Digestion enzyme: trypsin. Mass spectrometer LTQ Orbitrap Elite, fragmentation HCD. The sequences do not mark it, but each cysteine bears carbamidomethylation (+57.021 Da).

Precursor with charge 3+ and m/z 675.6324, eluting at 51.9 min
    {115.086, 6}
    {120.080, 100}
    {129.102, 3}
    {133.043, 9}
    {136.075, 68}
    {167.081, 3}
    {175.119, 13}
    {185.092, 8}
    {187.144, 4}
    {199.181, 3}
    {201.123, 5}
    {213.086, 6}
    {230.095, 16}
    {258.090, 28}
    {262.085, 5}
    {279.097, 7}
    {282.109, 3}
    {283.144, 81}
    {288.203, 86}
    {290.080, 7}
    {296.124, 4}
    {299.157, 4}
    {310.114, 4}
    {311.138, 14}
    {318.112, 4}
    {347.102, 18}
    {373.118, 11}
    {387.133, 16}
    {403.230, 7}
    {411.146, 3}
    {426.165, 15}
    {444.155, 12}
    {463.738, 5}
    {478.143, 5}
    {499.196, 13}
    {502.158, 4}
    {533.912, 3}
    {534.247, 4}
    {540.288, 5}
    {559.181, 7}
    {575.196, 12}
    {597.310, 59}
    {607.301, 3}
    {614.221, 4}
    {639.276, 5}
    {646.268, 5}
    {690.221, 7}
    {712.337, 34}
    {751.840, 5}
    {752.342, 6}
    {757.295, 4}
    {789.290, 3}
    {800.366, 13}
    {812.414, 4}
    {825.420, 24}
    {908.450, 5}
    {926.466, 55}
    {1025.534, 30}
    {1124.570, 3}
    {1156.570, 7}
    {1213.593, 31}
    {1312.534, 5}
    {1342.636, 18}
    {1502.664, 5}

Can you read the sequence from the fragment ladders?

Taking the precursor at m/z 675.6324 with its charge of 3+, we get a neutral mass of 2023.875 Da.

y ladder (C-terminus first), start = water + proton (19.018):
y1 175.119: +156.101 = R
y2 288.203: +113.084 = L/I
y3 403.230: +115.027 = D
y4 540.288: +137.058 = H
y5 597.310: +57.022 = G
y6 712.337: +115.027 = D
y7 825.420: +113.083 = L/I
y8 926.466: +101.046 = T
y9 1025.534: +99.068 = V
y10 1156.570: +131.036 = M
y11 1213.593: +57.023 = G
y12 1342.636: +129.043 = E
y13 1502.664: +160.028 = C(+57.02)
Last y -> MH+ (whole peptide): 522.22 = a gap that this step does not resolve

From a start of one proton (1.007), the b ions read from the N-terminal end:
b2 311.138: +310.131 = perhaps F + Y (order unknown)
b3 426.165: +115.027 = D

Between the cleavages of b 426.165 and y 1502.664, by the precursor mass: 97.06 = P

Sequence with mass gaps: {310.131}DPCEGMVTLDGHDLR. I and L are not distinguished.

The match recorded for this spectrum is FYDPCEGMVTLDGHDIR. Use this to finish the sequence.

Gap 310.131 -> FY (310.132)
Total: 2023.877 Da calculated, 2023.875 Da from the precursor.

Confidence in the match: confident, 99%
Annotation: 120.080 = imm(F); 133.043 = imm(C(cam)); 136.075 = imm(Y); 175.119 = y1; 185.092 = DP-CO internal; 201.123 = VT internal; 213.086 = DP internal; 230.095 = PC-CO internal; 258.090 = PC internal; 262.085 = CE-CO internal; 279.097 = YD internal; 283.144 = a2; 288.203 = y2; 290.080 = CE internal; 299.157 = y5²⁺; 310.114 = DGH internal; 311.138 = b2; 318.112 = EGM internal; 347.102 = CEG internal; 373.118 = DPC internal; 387.133 = PCE internal; 403.230 = y3; 426.165 = b3; 444.155 = PCEG internal; 463.738 = y8²⁺; 478.143 = CEGM internal; 502.158 = DPCE internal; 533.912 = y14³⁺; 534.247 = y14³⁺ iso1; 540.288 = y4; 575.196 = PCEGM internal; 597.310 = y5; 607.301 = y11²⁺; 712.337 = y6; 751.840 = y13²⁺; 752.342 = y13²⁺ iso1; 800.366 = y14²⁺; 825.420 = y7; 908.450 = y8-H2O; 926.466 = y8; 1025.534 = y9; 1156.570 = y10; 1213.593 = y11; 1342.636 = y12; 1502.664 = y13